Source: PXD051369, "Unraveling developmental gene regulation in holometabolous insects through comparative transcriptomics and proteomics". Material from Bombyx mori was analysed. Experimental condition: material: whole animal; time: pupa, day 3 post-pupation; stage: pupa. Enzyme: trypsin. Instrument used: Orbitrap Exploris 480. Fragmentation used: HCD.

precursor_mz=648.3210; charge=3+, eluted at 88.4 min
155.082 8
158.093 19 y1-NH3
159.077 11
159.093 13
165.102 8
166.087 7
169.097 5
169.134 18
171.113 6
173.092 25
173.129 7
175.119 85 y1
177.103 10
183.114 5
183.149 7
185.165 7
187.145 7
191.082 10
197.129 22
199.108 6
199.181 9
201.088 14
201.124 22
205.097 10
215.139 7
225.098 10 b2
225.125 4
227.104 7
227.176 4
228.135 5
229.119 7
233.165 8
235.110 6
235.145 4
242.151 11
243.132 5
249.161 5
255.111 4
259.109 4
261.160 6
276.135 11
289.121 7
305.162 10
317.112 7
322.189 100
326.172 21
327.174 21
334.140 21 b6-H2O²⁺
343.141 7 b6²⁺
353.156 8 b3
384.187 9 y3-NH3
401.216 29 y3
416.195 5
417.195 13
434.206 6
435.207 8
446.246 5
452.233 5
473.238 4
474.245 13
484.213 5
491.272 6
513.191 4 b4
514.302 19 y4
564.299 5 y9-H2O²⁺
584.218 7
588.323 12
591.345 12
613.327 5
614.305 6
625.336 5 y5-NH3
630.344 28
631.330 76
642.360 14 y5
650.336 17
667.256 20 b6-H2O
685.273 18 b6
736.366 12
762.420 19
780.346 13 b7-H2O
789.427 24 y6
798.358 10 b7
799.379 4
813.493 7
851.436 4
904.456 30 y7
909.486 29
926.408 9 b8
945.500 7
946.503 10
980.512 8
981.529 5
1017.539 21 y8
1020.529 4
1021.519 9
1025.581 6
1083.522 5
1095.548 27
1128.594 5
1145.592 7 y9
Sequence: SHQC(cam)ATIQLDFQLPER
ID confidence: very high
Chemical formula: C83H131N25O27S; Matched intensity: 30%; Backbone bonds with an ion: 12 of 15; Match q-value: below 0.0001; Precursor neutral mass: 1941.941 Da